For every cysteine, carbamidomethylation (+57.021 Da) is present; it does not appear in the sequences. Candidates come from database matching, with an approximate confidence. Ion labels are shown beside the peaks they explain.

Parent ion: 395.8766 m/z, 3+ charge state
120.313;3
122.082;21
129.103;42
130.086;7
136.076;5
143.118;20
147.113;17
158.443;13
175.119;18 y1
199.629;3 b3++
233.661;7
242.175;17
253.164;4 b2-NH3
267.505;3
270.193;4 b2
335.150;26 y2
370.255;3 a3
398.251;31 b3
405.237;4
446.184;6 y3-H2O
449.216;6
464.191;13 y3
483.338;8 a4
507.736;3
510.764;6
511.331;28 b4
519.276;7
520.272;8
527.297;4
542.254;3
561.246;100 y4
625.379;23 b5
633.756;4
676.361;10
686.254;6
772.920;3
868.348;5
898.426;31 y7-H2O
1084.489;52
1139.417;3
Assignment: IRQINPECR, probability 99%
Calculated mass: 1184.6084 Da | Error: -0.4 ppm | Share of listed intensity explained: 52% | Bond coverage: 7 of 8 | From protein: tRNA threonylcarbamoyladenosine dehydratase (tcdA, Q46927) | Protein positions: 93-101 | Taxon: Escherichia coli | Precursor neutral mass: 1184.608 Da | Order not fixed by the main ion series: I1-R2

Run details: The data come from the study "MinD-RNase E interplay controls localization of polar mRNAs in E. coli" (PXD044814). Source organism: Escherichia coli. Sample details: strain: chi1488 (minicell-producing); material: minicells (cell poles); extract: anti-GFP pull-down of MS2-GFP-bound RNA, on-bead tryptic digest. Proteolytic enzyme: trypsin. The experiment used Q Exactive Plus as its mass spectrometer. Note that fragments of known charge are reported as if singly charged.